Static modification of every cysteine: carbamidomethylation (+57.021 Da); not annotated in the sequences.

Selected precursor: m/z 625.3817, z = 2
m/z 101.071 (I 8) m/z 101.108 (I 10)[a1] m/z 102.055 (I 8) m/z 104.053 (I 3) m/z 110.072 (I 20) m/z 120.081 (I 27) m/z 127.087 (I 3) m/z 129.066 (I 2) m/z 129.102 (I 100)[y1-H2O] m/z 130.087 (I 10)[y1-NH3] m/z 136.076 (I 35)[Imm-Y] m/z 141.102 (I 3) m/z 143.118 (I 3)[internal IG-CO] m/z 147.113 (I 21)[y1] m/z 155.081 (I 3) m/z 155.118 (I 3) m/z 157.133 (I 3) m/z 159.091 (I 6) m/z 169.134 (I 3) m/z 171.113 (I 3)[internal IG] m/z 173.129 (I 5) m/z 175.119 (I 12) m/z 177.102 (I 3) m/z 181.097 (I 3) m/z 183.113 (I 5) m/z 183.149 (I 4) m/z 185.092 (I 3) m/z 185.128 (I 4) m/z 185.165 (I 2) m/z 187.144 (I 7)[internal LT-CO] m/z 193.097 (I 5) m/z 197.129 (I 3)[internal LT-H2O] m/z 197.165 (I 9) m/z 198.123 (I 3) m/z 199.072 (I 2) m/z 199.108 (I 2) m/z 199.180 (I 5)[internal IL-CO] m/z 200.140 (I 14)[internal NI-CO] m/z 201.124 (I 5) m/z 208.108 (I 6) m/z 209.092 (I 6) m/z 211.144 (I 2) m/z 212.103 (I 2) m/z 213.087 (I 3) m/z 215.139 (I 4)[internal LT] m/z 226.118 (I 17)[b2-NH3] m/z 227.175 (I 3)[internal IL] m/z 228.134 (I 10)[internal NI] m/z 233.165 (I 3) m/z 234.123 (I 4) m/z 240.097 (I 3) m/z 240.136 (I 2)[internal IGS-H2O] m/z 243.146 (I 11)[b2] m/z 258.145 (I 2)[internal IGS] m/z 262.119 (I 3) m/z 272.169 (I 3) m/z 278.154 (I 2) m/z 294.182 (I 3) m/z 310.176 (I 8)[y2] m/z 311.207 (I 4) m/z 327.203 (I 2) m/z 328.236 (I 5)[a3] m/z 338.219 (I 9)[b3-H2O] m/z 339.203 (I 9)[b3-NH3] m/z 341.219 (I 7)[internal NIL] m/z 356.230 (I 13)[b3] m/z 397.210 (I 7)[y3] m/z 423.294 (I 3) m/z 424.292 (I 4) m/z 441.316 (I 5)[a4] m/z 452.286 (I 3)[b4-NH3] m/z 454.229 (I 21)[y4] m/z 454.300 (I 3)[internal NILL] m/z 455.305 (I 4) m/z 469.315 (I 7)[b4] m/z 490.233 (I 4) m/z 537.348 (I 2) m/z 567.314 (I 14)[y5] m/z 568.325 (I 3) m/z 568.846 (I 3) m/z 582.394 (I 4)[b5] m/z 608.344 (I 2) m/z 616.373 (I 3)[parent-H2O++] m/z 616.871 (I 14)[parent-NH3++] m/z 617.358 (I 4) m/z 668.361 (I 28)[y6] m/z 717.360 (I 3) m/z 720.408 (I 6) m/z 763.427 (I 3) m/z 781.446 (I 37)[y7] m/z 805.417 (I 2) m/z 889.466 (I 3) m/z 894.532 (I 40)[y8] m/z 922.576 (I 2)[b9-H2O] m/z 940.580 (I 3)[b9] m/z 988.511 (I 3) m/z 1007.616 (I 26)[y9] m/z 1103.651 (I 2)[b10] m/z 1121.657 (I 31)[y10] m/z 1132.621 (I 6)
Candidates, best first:
1. KNILLTIGSYK (99%)
Molecular formula: C58H100N14O16 | Calculated mass: 1248.7442 Da | Protein match: Multifunctional protein CAD (CAD, P27708) | Location: 1313-1323 | Species: Homo sapiens | Neutral mass: 1248.749 Da

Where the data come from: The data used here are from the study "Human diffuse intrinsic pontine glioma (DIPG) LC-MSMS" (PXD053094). Source species: Homo sapiens. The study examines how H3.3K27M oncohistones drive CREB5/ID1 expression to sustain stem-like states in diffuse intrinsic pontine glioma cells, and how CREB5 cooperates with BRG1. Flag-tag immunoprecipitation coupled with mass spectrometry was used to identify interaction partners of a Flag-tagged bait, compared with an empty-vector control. The digest was prepared with trypsin. For these measurements the instrument was Q Exactive HF and fragmentation was done by HCD.